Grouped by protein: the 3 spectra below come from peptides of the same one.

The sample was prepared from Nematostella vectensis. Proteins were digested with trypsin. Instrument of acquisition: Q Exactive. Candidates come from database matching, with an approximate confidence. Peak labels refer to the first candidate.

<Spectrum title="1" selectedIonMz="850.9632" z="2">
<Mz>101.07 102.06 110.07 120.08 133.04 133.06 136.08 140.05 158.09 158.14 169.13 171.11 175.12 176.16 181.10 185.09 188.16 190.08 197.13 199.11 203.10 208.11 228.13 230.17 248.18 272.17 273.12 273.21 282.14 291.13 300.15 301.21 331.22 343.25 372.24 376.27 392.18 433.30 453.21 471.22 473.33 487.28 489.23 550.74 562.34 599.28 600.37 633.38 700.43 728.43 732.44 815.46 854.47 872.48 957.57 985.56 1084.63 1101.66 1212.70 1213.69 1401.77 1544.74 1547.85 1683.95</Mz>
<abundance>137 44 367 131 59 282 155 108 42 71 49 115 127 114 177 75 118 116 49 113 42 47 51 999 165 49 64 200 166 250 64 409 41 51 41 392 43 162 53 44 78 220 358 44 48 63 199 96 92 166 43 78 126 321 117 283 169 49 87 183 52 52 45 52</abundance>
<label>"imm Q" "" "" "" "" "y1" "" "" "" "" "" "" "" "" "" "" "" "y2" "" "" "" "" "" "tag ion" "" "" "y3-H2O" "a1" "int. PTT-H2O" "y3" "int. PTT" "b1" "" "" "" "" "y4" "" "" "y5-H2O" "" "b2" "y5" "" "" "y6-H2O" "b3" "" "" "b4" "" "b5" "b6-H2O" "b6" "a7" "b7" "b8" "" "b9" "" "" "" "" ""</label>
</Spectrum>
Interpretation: [+229.1629]-AWLQSGLVQPTTGN (confident)

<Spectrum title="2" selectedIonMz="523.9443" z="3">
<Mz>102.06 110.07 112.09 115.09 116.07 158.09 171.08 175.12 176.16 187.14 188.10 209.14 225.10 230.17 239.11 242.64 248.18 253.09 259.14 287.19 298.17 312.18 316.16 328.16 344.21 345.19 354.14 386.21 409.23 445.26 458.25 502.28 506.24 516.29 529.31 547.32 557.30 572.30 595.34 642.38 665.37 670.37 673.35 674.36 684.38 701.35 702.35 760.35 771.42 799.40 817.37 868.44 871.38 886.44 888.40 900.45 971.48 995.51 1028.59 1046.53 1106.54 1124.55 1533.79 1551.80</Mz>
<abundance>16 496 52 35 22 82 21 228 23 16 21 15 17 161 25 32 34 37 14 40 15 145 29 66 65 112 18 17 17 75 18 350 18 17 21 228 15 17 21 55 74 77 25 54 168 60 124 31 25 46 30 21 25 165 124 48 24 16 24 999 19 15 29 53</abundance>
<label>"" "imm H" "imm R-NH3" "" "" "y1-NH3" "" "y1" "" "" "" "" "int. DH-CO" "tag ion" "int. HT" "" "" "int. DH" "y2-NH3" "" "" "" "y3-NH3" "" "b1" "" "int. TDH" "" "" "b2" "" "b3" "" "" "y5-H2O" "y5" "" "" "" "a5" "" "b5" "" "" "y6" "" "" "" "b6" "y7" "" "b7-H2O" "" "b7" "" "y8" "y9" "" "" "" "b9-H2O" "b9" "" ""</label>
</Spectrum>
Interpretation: [+229.1629]-NTGPATDHTLGTR (confident)

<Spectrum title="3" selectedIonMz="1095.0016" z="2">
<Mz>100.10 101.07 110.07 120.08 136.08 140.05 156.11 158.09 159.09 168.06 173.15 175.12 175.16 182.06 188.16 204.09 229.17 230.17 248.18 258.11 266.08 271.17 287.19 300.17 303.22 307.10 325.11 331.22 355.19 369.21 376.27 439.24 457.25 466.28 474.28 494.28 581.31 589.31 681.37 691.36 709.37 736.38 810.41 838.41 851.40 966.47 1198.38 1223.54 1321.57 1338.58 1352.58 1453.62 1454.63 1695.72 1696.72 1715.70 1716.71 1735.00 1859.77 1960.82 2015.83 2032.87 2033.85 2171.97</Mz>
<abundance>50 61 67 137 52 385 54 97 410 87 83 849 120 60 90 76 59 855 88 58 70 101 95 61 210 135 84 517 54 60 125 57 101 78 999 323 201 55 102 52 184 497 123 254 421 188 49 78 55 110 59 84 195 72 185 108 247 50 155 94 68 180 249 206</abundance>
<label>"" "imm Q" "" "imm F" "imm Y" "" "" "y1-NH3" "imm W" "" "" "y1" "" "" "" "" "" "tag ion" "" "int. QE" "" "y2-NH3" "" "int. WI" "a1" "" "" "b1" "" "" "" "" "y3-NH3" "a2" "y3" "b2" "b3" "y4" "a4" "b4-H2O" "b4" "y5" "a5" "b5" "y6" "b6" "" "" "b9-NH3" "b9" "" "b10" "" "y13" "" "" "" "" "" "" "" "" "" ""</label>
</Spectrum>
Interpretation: [+229.1629]-TYSQEQQEDDFDWIR (confident)

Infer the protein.
Uncharacterized protein (NEMVEDRAFT_v1g198667, A7RL30).